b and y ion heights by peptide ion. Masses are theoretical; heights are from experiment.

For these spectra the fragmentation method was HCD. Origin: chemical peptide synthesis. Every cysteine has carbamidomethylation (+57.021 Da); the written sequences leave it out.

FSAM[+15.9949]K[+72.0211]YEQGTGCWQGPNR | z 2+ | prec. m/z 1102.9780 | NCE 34
175.119 33 y1
306.145 31 b3
386.215 21 y3
443.236 100 y4
453.180 29 b4
571.295 39 y5
653.296 11 b5
757.374 26 y6
974.426 15 y8
1132.495 27 y10

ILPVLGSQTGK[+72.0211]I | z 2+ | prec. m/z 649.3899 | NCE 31
132.102 44 y1
227.175 40 b2
324.228 17 b3
332.218 46 y2
389.239 12 y3
423.297 14 b4
490.287 9 y4
536.381 21 b5
593.402 12 b6
618.346 8 y5
680.434 7 b7
705.378 100 y6
762.399 7 y7
808.493 9 b8
875.483 19 y8
909.540 1 b9
966.562 15 b10

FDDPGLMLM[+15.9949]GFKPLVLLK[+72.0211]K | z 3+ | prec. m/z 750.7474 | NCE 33
147.113 25 y1
263.103 70 b2
347.229 92 y2
378.130 68 b3
441.805 16 y7++
460.313 37 y3
505.852 4 y8++
573.397 35 y4
645.288 5 b6
672.465 21 y5
681.415 7 y11++
737.957 17 y12++
785.549 9 y6
803.477 31 y13++
860.019 8 y14++
882.602 100 y7
888.530 28 y15++
937.056 61 y16++
994.570 8 y17++
1010.697 22 y8
1052.565 5 b18++
1157.766 5 y9
1214.787 32 y10
1474.907 8 y12
1605.947 5 y13

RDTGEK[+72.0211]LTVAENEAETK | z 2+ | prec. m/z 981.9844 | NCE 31
147.113 45 y1
248.160 100 y2
272.135 20 b2
373.183 16 b3
377.203 14 y3
430.204 9 b4
446.206 8 y8++
448.240 40 y4
559.247 19 b5
691.326 24 y6
693.847 31 b12++
758.368 71 b13++
759.363 41 b6
820.368 25 y7
846.420 8 y15++
872.447 9 b7
891.405 13 y8
973.495 48 b8
1072.563 42 b9
1091.521 3 y10
1143.600 17 b10
1272.643 11 b11
1386.686 4 b12
1404.722 4 y12
1515.729 6 b13
1590.786 12 y14
1715.808 57 b15

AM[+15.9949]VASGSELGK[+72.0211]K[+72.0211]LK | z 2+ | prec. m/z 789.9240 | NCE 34
147.113 12 y1
219.080 100 b2
260.197 9 y2
318.148 49 b3
389.185 12 b4
460.313 28 y3
476.217 2 b5
660.429 8 y4
717.451 31 y5
749.313 2 b8
830.535 20 y6
862.398 3 b9
959.577 11 y7
1046.609 12 y8
1103.631 36 y9
1190.663 64 y10
1261.700 48 y11
1360.768 30 y12

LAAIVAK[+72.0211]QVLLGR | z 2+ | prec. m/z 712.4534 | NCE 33
175.119 24 y1
185.128 49 b2
232.140 26 y2
256.166 69 b3
345.224 18 y3
369.250 14 b4
458.309 21 y4
557.377 14 y5
685.436 30 y6
885.552 39 y7
956.589 95 y8
966.598 5 b9
1055.657 100 y9
1168.741 13 y10
1239.778 11 y11
1310.815 5 y12

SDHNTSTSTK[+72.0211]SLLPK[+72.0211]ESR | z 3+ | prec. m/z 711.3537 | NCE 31
175.119 21 y1
203.066 2 b2
262.151 10 y2
278.112 1 b5++
296.158 1 y4++
340.125 2 b3
344.685 29 y5++
391.194 3 y3
401.227 14 y6++
454.168 3 b4
555.216 3 b5
566.249 1 b10++
601.343 1 y9++
609.765 3 b11++
651.867 2 y10++
688.362 100 y5
722.849 5 b13++
743.295 2 b7
801.446 33 y6
830.328 7 b8
914.531 9 y7
931.375 5 b9
979.471 1 b17++
1001.563 28 y8
1131.491 4 b10
1201.679 6 y9
1218.523 2 b11
1331.607 1 b12
1444.691 1 b13

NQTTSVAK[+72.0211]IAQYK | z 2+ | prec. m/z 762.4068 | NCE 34
147.113 24 y1
243.109 100 b2
310.176 31 y2
344.156 17 b3
438.235 25 y3
509.272 63 y4
622.356 38 y5
822.472 26 y6
893.509 68 y7
992.578 28 y8
1079.609 44 y9
1180.657 53 y10
1281.705 63 y11

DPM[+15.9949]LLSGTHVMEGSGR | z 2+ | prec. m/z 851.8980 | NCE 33
175.119 6 y1
213.087 4 b2
232.140 3 y2
360.122 33 b3
376.194 22 y4
436.706 3 y8++
473.206 29 b4
487.230 3 y9++
505.237 6 y5
559.256 6 y11++
586.291 9 b5
615.798 6 y12++
636.277 23 y6
672.340 8 y13++
735.345 15 y7
794.385 15 y15++
872.404 23 y8
973.452 8 y9
1030.474 40 y10
1117.505 100 y11
1230.590 51 y12
1343.674 19 y13

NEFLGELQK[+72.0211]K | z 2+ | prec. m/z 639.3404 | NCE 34
147.113 17 y1
244.093 75 b2
347.229 41 y2
391.161 68 b3
475.287 11 y3
504.245 2 b4
588.372 25 y4
717.414 10 y5
774.436 100 y6
803.393 2 b7
887.520 52 y7
1034.588 41 y8
1163.631 1 y9

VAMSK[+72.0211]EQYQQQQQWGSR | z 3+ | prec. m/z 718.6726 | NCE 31
171.113 14 b2
175.119 12 y1
253.130 2 y4++
262.151 6 y2
302.153 4 b3
317.159 1 y5++
319.172 22 y3
359.676 1 b6++
389.185 2 b4
423.705 1 b7++
445.217 2 y7++
505.252 18 y4
509.247 1 y8++
573.276 1 y9++
589.301 4 b5
633.310 15 y5
654.808 1 y10++
697.324 1 b11++
718.344 100 b6
761.354 22 b12++
761.369 22 y6
825.383 1 b13++
846.403 5 b7
889.427 15 y7
918.423 1 b14++
992.453 1 y15++
1009.466 4 b8
1017.486 14 y8
1137.525 2 b9
1145.545 3 y9
1265.583 1 b10
1308.608 1 y10
1436.667 1 y11
1521.700 1 b12
1565.709 1 y12

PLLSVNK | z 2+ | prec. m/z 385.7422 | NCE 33
147.113 57 y1
211.144 83 b2
261.156 100 y2
324.228 10 b3
360.224 19 y3
411.260 9 b4
447.256 40 y4
560.340 47 y5
673.424 26 y6

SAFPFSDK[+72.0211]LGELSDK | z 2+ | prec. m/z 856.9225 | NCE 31
147.113 17 y1
159.076 28 b2
262.140 17 y2
306.145 24 b3
349.172 26 y3
403.198 11 b4
462.256 17 y4
550.266 2 b5
582.293 6 y10++
591.298 7 y5
648.320 38 y6
704.354 100 y12++
761.404 35 y7
777.888 29 y13++
813.406 2 y14++
952.441 1 b8
961.520 25 y8
1076.547 24 y9
1163.579 78 y10
1310.647 35 y11
1407.700 39 y12
1554.769 1 y13